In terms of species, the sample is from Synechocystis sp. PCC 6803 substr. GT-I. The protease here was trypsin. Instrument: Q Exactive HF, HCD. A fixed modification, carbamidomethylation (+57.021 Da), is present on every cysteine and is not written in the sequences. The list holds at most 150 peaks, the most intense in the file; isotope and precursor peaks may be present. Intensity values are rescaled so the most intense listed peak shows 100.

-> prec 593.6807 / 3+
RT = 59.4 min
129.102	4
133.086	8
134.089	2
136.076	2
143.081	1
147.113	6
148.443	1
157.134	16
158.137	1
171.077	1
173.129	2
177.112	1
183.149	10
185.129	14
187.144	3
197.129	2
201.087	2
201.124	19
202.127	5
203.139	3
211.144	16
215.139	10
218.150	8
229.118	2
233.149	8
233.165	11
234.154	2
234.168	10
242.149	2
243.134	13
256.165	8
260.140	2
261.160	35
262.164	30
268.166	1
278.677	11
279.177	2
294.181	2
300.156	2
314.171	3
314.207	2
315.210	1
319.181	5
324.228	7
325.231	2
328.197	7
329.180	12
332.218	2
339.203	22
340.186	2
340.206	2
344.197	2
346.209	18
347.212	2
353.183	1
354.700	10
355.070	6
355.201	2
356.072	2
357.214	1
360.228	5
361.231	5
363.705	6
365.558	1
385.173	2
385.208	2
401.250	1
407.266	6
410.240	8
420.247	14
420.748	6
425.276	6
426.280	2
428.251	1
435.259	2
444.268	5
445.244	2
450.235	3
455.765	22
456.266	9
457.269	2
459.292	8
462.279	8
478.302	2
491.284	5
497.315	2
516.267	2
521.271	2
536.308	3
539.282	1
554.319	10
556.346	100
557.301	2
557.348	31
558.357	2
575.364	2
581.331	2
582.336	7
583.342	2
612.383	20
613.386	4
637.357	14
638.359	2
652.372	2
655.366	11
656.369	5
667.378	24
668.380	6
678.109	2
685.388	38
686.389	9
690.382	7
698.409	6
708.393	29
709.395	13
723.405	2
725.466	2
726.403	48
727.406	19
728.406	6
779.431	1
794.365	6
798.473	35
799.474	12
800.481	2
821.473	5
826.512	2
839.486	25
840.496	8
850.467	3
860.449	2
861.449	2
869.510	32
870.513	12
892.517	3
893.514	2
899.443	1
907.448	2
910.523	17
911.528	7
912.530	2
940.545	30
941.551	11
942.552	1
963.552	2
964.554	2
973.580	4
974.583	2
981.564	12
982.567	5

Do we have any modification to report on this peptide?
No, nothing to report.

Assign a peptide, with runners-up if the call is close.
PLLTETAIAALEPIQAK (99%)

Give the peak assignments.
[(129.102, "y1-H2O"), (143.081, "internal AA"), (147.113, "y1"), (157.134, "internal AI-CO"), (158.137, "internal AI-CO isotope"), (183.149, "a2"), (185.129, "internal AI"), (187.144, "internal LT-CO"), (197.129, "internal LT-H2O"), (201.124, "y2-NH3"), (202.127, "y2-NH3 isotope"), (211.144, "b2"), (215.139, "internal LT"), (218.150, "y2"), (242.149, "internal IQ"), (243.134, "internal LE"), (256.165, "internal AIA"), (278.677, "y5 2+"), (279.177, "y5 2+ isotope"), (314.171, "internal ALE"), (324.228, "b3"), (325.231, "b3 isotope"), (328.197, "y3-H2O"), (329.180, "y3-NH3"), (339.203, "internal PIQ"), (340.186, "internal LEP"), (340.206, "internal PIQ isotope"), (346.209, "y3"), (347.212, "y3 isotope"), (357.214, "internal TAIA"), (385.208, "internal AALE"), (407.266, "b4-H2O"), (410.240, "internal PIQA"), (425.276, "b4"), (426.280, "b4 isotope"), (435.259, "y8 2+"), (457.269, "internal LLTE"), (459.292, "y4"), (536.308, "b5-H2O"), (554.319, "b5"), (556.346, "y5"), (557.348, "y5 isotope"), (637.357, "b6-H2O"), (638.359, "b6-H2O isotope"), (655.366, "b6"), (656.369, "b6 isotope"), (667.378, "y6-H2O"), (668.380, "y6-H2O isotope"), (685.388, "y6"), (686.389, "y6 isotope"), (698.409, "a7"), (708.393, "b7-H2O"), (709.395, "b7-H2O isotope"), (726.403, "b7"), (727.406, "b7 isotope"), (728.406, "b7 2nd isotope"), (798.473, "y7"), (799.474, "y7 isotope"), (800.481, "y7 2nd isotope"), (821.473, "b8-H2O"), (839.486, "b8"), (840.496, "b8 isotope"), (869.510, "y8"), (870.513, "y8 isotope"), (892.517, "b9-H2O"), (893.514, "b9-H2O isotope"), (910.523, "b9"), (911.528, "b9 isotope"), (912.530, "b9 2nd isotope"), (940.545, "y9"), (941.551, "y9 isotope"), (942.552, "y9 2nd isotope"), (963.552, "b10-H2O"), (964.554, "b10-H2O isotope"), (981.564, "b10"), (982.567, "b10 isotope")]

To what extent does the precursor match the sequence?
m/z calculated: 593.6803. Resulting error: +0.7 ppm.

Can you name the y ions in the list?
y1, y2, y3, y4, y5, y6, y7, y8 and y9.

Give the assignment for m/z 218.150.
Assignment for m/z 218.150: y2, i.e. the last 2 residues (AK), charge 1+.

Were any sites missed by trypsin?
Count: 0.